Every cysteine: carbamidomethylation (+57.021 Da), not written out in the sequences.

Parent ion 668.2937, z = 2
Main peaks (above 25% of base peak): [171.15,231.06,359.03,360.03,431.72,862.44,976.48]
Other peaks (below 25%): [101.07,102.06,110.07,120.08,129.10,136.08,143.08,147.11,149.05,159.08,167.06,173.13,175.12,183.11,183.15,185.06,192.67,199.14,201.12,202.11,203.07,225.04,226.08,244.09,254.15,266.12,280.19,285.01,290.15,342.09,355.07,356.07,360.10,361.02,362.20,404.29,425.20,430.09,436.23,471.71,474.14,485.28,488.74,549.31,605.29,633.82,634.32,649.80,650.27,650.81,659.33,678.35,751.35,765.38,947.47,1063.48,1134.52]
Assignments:
102.06: E immonium
120.08: F immonium
175.12: y1
203.07: a2
226.08: internal-EN-18
231.06: b2
244.09: internal-EN
342.09: b3-18
360.10: b3
431.72: y7^2
436.23: y3
474.14: b4
488.74: y8^2
549.31: y4
678.35: y5
765.38: y6
862.44: y7
976.48: y8
Sequence: DDENPSELNFR
Match confidence: 99%
Alternative assignments: none
Modified residues: none
Elemental formula: C55H82N16O23
Theoretical neutral mass: 1334.5739 Da
Precursor error: -0.8 ppm
Share of listed intensity explained: 46%
Bond coverage: 8 of 10
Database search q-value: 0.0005
Measured neutral mass: 1334.573 Da
Residues the ladder does not order: N9-F10

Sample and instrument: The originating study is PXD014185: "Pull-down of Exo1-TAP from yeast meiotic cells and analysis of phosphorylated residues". Taxon: Saccharomyces cerevisiae. Recorded for this sample: strain: VBD2070; material: meiotic cells; genotype: ndt80 deletion, Exo1-TAP, inducible CDC5; treatment: CDC5 induction; time: 8 h 15 min in meiosis (1 h 15 min after CDC5 induction); medium: sporulation medium; extract: Exo1-TAP pull-down, excised gel band. The proteins were cleaved with trypsin. Instrument = Q Exactive HF-X; fragmentation = HCD.